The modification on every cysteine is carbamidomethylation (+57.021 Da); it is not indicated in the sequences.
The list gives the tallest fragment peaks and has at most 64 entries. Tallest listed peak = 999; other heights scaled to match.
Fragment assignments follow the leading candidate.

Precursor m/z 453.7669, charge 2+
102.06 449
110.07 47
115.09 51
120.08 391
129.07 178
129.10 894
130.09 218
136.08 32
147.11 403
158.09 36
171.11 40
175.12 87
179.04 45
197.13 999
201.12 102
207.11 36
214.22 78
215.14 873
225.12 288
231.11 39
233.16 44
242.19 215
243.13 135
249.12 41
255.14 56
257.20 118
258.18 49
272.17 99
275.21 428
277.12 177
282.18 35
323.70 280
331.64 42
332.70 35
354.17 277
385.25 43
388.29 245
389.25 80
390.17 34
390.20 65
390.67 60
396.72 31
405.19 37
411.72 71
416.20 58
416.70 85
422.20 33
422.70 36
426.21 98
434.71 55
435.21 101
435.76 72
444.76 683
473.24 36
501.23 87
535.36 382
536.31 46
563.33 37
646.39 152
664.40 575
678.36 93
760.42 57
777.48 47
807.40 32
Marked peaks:
ion	m/z
a1	102.06
F immonium	120.08
y1-H2O	129.10
y1-NH3	130.09
y1	147.11
a2	215.14
b2-H2O	225.12
LK internal	242.19
b2	243.13
EF-CO internal	249.12
y2-H2O	257.20
y2-NH3	258.18
y2	275.21
EF internal	277.12
y5-H2O++	323.70
y5++	332.70
b3-H2O	354.17
y3	388.29
y6++	389.25
IEF internal	390.20
prec-H2O++	444.76
b4-H2O	501.23
y4	535.36
y5-H2O	646.39
y5	664.40
b6	760.42
y6	777.48
Candidates, best first:
  EIEFLKK, confident, 99%
Mods: none
Formula: C43H71N9O12
Calculated monoisotopic mass: 905.5222 Da
Cleavages seen: 6 of 6
Order taken from the database: none

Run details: The sample was taken from Mus musculus. Recorded for this sample: material: brain lysate; extract: RNA pulldown eluate (biotin elution). The proteins were cleaved with trypsin. Instrument = Q Exactive HF.